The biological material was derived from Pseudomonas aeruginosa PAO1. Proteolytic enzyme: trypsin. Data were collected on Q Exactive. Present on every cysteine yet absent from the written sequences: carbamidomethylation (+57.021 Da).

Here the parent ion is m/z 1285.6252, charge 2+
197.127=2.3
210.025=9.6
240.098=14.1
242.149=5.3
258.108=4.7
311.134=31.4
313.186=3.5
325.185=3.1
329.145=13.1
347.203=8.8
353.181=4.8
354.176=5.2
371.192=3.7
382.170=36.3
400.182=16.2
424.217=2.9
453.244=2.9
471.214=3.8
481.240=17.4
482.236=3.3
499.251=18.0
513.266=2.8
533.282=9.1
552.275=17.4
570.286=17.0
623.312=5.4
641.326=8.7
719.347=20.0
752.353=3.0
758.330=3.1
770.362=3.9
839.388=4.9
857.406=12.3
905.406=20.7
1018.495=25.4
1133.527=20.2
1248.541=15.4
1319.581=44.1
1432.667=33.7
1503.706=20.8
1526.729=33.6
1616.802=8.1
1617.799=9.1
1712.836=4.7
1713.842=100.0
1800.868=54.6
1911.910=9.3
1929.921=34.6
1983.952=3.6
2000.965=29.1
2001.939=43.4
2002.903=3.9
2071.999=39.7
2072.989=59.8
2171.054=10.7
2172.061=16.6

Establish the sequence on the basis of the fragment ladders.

With a charge of 2+, the precursor at m/z 1285.6252 amounts to 2569.236 Da as a neutral molecule.

y-ion ladder, read starting at the C-terminus, from H2O plus a proton (19.018):
y(n) 347.203: +328.185 = an unread stretch
y(n) 533.282: +186.079 = W
y(n) 719.347: +186.065 = a gap that fits W, or A + D, or E + G (order open)
y(n) 905.406: +186.059 = a gap that fits A + D, or E + G (order open)
y(n) 1018.495: +113.089 = L/I
y(n) 1133.527: +115.032 = D
y(n) 1248.541: +115.014 = D
y(n) 1319.581: +71.040 = A
y(n) 1432.667: +113.086 = L/I
y(n) 1503.706: +71.039 = A
y(n) 1616.802: +113.096 = L/I
y(n) 1713.842: +97.040 = P
y(n) 1800.868: +87.026 = S
y(n) 1929.921: +129.053 = E
y(n) 2000.965: +71.044 = A
y(n) 2071.999: +71.034 = A
y(n) 2171.054: +99.055 = V
How far from the last y ion to MH+? 399.19 = an unread stretch

b ions, from the N-terminus, starting at a proton (1.007):
b2 258.108: +257.101 = a gap that fits A + W, or C(+57.02) + P, or E + Q (order open)
b3 329.145: +71.037 = A
b4 400.182: +71.037 = A
b5 499.251: +99.069 = V
b6 570.286: +71.035 = A
b7 641.326: +71.040 = A
b8 770.362: +129.036 = E
b9 857.406: +87.044 = S

From these steps alone: <257.101>AAVAAESPLALADDL<186.059><186.065>W<328.185>. Any L could be I.

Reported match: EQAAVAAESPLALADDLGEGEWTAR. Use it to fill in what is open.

The gap of 257.101 is EQ, calculated 257.101.
The gap of 186.059 is GE, calculated 186.064.
The gap of 186.065 is GE, calculated 186.064.
The gap of 328.185 is TAR, calculated 328.186.
Total: 2569.230 Da calculated, 2569.236 Da from the precursor.

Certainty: 0.99
Fragment annotation: 1713.842: y16+, 2072.989: y20+ 13C, 1800.868: y17+, 1319.581: y12+, 2071.999: y20+, 382.170: b4-H2O+, 1929.921: y18+, 1432.667: y13+, 311.134: b3-H2O+, 2000.965: y19+, 1018.495: y9+, 1503.706: y14+, 905.406: y8+, 1133.527: y10+, 719.347: y6+, 499.251: b5+, 552.275: b6-H2O+, 481.240: b5-H2O+, 570.286: b6+, 2172.061: y21+ 13C, 400.182: b4+, 1248.541: y11+, 240.098: b2-H2O+, 329.145: b3+, 857.406: b9+, 2171.054: y21+, 1911.910: y18-H2O+, 533.282: y4+, 1617.799: y15+ 13C, 347.203: y3+, 641.326: b7+, 1616.802: y15+, 623.312: b7-H2O+, 242.149: int. AAV, 839.388: b9-H2O+, 258.108: b2+, 770.362: b8+, 371.192: int. VAAE, 1983.952: y19-NH3+, 313.186: int. AAVA, 752.353: y14++